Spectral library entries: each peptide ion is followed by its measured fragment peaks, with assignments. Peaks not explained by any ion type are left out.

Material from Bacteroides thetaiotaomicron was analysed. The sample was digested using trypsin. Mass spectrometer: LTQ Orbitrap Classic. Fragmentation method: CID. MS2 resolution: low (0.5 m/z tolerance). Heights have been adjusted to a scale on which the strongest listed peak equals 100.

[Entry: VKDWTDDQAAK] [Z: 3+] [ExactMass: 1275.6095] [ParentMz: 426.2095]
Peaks
    129.1; 16 y1-18
    130.1; 21 y1-17
    228.2; 12 b2
    289.2; 17 y3
    306.8; 29 b5-18(2+)
    324.3; 21 y6(2+)
    373.3; 57 b6(2+)
    374.9; 16 y7(2+)
    516.4; 26 y9-18(2+)
    525.4; 13 y9(2+)
    529.4; 11 b4
    532.4; 57 y5
    589.5; 92 y10(2+)
    647.3; 100 y6
Reliability: confident, 99%

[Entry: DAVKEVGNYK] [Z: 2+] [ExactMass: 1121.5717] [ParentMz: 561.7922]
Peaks
    187.1; 6 b2
    286.3; 3 b3
    310.2; 5 y2
    419.5; 40 y7(2+)
    424.5; 3 y3
    469.0; 40 y8(2+)
    481.3; 24 y4
    482.4; 5 y4 M+1
    504.6; 72 y9(2+)
    525.3; 6 b5-18
    543.4; 16 b5
    553.2; 100 prec-18(2+)
    580.4; 30 y5
    581.5; 7 y5 M+1
    642.5; 9 b6
    691.4; 13 y6-18
    709.4; 68 y6
    710.4; 19 y6 M+1
    796.4; 4 b8-17
    813.4; 4 b8
    820.5; 4 y7-17
    837.5; 49 y7
    838.5; 18 y7 M+1
    936.5; 5 y8
    959.4; 4 b9-17
    976.6; 5 b9
Reliability: confident, 99%

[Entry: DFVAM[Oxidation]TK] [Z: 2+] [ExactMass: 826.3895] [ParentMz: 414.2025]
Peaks
    235.2; 40 a2
    248.2; 2 y2
    263.0; 45 b2
    344.1; 4 b3-18
    362.1; 20 b3
    395.3; 6 y3
    405.2; 25 prec-18(2+)
    433.2; 2 b4
    466.3; 61 y4
    565.4; 100 y5
Reliability: confident, 99%

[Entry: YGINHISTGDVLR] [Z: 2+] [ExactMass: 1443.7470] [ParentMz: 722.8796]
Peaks
    387.4; 26 y3
    388.4; 4 y3 M+1
    499.6; 7 y9(2+)
    556.6; 21 y10(2+)
    559.5; 10 y5
    568.4; 5 b5-17
    585.4; 23 b5
    586.4; 6 b5 M+1
    613.1; 9 y11(2+)
    641.5; 7 y12(2+)
    660.5; 13 y6
    670.4; 8 a6
    681.4; 6 b6-17
    698.4; 53 b6
    699.4; 18 b6 M+1
    714.4; 100 prec-18(2+)
    747.5; 92 y7
    748.5; 29 y7 M+1
    785.5; 6 b7
    860.6; 44 y8
    861.6; 18 y8 M+1
    997.6; 25 y9
    998.7; 13 y9 M+1
    1058.5; 25 b10
    1059.5; 10 b10 M+1
    1111.6; 7 y10
    1270.7; 6 b12
Reliability: confident, 99%

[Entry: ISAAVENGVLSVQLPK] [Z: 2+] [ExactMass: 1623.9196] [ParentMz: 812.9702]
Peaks
    357.3; 26 y3
    485.4; 37 y4
    584.4; 29 y5
    671.4; 72 y6
    784.5; 58 y7
    841.3; 23 b9
    940.6; 30 y9
    954.5; 38 b10
    1054.6; 36 y10
    1183.6; 57 y11
    1268.6; 57 b13
    1381.6; 100 b14
Reliability: confident, 99%